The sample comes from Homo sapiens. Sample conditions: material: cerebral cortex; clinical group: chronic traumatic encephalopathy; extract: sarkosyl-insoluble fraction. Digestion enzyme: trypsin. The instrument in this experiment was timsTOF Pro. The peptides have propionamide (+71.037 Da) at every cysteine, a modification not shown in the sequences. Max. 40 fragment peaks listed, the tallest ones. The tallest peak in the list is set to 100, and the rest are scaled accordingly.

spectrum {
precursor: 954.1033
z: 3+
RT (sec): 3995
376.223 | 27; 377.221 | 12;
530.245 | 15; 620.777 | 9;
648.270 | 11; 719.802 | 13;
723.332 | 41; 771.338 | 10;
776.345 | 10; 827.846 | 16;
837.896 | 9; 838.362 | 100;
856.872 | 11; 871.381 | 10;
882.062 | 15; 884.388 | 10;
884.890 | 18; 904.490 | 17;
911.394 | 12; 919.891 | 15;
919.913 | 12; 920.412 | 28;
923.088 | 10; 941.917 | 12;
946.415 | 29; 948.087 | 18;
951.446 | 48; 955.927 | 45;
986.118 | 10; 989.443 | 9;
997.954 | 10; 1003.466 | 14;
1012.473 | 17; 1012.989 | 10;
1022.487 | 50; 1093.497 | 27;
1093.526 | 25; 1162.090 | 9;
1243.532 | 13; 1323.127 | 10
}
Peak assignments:
- y7, 838.362
- y9, 1022.487
- y8, 951.446
- y6, 723.332
- b19-H2O(2+), 946.415
- y3, 376.223
- y10, 1093.526
- b17(2+) 13C, 884.890
- prec-H2O(3+), 948.087
- y19(2+), 1012.473
- b16(2+), 827.846
- b20-NH3(2+), 1003.466
- b18(2+), 919.913
- b18-NH3(2+), 911.394
- b17(2+), 884.388
- y15-NH3(2+), 837.896
First choice: SEPSSPDHGSSTIEQDLAALDAEM[Oxidation]TQK (prob. 0.90)
Mods: oxidation on M24
Precursor error: +5.7 ppm
Explained intensity: 57%
Backbone bonds with an ion: 8 of 26
Residues whose order the peaks leave open: S1-H8, G9-D16, A22-M24, T25-K27